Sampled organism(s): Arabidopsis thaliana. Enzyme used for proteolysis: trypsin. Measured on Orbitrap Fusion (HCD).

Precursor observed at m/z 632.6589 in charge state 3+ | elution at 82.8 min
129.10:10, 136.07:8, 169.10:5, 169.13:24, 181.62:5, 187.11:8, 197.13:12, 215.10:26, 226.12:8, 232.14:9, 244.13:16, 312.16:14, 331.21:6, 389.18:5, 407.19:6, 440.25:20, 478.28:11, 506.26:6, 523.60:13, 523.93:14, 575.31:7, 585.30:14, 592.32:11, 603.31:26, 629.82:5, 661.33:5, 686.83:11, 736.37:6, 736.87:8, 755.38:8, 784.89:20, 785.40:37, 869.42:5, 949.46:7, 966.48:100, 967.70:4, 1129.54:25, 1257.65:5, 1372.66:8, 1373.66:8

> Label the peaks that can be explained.
232.14 [y2] | 331.21 [y3] | 478.28 [y4] | 592.32 [y5] | 755.38 [y6] | 869.42 [y7] | 966.48 [y8] | 1129.54 [y9] | 1372.66 [y11] | 686.83 [y11^2] | 736.37 [y12^2] | 784.89 [y13^2] | 523.60 [y13^3] | 215.10 [b2] | 187.11 [a2] | 169.13 [internal PV-28] | 197.13 [internal PV] | 244.13 [internal DK] | 312.16 [internal PVD] | 407.19 [internal DKY] | 440.25 [internal PVDK] | 506.26 [internal VDKY] | 603.31 [internal PVDKY] | 136.07 [immonium Y] | 523.93 [y13^3 13C] | 736.87 [y12^2 13C] | 785.40 [y13^2 13C] | 1373.66 [y11 13C]

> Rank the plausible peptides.
  VDIPVDKYPNYNFVGR, probability 99%